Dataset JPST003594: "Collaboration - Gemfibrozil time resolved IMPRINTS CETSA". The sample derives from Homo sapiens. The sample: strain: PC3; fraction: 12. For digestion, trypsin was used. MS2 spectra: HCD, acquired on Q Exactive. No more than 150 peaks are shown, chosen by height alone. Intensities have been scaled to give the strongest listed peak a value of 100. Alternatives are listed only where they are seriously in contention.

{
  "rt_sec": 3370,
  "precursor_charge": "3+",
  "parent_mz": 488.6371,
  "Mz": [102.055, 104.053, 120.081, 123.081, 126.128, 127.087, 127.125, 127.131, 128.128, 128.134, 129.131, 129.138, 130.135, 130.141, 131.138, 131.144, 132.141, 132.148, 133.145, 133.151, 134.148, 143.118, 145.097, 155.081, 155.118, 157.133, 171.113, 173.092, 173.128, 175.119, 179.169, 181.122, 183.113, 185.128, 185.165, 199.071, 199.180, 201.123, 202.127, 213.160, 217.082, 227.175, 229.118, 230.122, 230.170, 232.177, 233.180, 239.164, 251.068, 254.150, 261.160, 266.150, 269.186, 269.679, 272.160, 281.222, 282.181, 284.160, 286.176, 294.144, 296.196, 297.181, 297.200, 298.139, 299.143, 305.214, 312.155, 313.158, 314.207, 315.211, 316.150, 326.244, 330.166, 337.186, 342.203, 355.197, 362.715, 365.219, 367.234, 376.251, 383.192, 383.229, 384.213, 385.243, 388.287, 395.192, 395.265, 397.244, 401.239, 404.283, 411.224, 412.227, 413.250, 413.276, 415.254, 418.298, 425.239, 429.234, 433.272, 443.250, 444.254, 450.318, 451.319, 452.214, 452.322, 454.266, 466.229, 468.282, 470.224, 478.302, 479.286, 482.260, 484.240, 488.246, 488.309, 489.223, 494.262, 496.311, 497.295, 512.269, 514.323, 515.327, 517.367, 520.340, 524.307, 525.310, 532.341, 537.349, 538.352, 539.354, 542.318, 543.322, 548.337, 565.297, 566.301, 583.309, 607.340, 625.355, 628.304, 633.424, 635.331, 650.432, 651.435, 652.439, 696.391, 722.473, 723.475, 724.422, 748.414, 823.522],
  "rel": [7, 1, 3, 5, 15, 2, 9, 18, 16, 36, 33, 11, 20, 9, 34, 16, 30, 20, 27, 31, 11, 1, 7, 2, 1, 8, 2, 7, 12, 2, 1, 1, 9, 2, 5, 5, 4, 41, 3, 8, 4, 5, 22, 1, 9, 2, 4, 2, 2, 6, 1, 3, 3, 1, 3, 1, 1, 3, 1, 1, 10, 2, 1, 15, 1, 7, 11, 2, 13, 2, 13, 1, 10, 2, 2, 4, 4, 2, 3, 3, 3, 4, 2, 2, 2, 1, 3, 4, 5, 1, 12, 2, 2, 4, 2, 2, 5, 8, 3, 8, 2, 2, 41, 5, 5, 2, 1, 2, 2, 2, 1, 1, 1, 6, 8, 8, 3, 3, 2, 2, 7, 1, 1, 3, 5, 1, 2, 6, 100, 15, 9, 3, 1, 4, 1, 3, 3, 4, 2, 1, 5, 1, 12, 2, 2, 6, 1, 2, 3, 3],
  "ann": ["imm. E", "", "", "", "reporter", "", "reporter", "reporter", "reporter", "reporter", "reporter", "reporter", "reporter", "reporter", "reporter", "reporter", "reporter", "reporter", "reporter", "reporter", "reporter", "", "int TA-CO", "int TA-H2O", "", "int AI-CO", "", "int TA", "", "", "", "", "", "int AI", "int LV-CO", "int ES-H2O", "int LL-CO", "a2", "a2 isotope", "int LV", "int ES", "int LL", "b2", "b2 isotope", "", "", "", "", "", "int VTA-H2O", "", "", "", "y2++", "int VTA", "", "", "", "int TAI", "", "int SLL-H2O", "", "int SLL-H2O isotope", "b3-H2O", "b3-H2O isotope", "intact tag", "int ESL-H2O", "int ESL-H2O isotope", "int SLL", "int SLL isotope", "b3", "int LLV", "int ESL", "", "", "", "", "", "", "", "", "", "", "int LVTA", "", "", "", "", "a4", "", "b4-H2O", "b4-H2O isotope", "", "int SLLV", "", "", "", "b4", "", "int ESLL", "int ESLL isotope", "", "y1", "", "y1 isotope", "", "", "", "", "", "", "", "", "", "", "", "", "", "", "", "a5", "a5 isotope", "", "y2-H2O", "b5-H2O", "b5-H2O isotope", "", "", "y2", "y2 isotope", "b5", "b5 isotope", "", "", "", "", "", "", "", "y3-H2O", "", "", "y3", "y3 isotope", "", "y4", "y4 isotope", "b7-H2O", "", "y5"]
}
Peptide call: VESLLVTAISK[TMTpro]
Probability correct: 99%
Close rivals: -
PTMs: a TMTpro tag on K11
Formula: C60[13C]7H119N13[15N]2O20
Calculated mass: 1462.8931 Da
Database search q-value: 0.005
Taxon: Homo sapiens
Measured neutral mass: 1462.889 Da